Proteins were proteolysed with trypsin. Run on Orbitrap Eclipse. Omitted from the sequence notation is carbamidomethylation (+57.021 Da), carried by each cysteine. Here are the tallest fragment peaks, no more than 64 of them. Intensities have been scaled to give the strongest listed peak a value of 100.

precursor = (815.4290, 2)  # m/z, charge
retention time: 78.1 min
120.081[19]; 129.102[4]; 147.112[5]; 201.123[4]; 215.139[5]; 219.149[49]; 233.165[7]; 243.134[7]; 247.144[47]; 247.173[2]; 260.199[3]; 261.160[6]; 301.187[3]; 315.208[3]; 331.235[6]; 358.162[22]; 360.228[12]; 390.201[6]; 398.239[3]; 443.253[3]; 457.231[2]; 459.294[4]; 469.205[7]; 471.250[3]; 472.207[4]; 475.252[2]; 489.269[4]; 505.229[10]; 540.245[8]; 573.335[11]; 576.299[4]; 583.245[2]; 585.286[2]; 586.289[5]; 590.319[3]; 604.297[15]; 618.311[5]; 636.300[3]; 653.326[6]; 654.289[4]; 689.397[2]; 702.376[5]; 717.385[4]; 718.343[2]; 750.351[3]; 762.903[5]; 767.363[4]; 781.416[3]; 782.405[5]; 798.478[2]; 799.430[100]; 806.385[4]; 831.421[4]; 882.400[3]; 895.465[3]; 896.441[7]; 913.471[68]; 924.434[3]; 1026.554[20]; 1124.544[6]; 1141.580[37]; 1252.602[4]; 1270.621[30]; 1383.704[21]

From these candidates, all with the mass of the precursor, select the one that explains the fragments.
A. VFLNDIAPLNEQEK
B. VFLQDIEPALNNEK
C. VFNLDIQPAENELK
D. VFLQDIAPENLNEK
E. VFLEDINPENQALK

VFLEDINPENQALK (E). Matched b and y fragment ions: 6 for A, 6 for B, 5 for C, 6 for D and 18 for E.

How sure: 99%
Fragment matches: 147.112 (y1); 260.199 (y2); 331.235 (y3); 459.294 (y4); 573.335 (y5); 702.376 (y6); 799.430 (y7); 913.471 (y8); 1026.554 (y9); 1141.580 (y10); 1270.621 (y11); 1383.704 (y12); 247.144 (b2); 360.228 (b3); 489.269 (b4); 604.297 (b5); 717.385 (b6); 831.421 (b7); 129.102 (y1-H2O); 781.416 (y7-H2O); 782.405 (y7-NH3); 895.465 (y8-H2O); 896.441 (y8-NH3); 1124.544 (y10-NH3); 1252.602 (y11-H2O); 586.289 (b5-H2O); 219.149 (a2); 576.299 (a5); 215.139 (internal LE-CO); 233.165 (internal FL-CO); 243.134 (internal LE); 261.160 (internal FL); 358.162 (internal LED); 390.201 (internal FLE); 469.205 (internal PENQ); 505.229 (internal FLED); 653.326 (internal PENQAL); 120.081 (immonium F)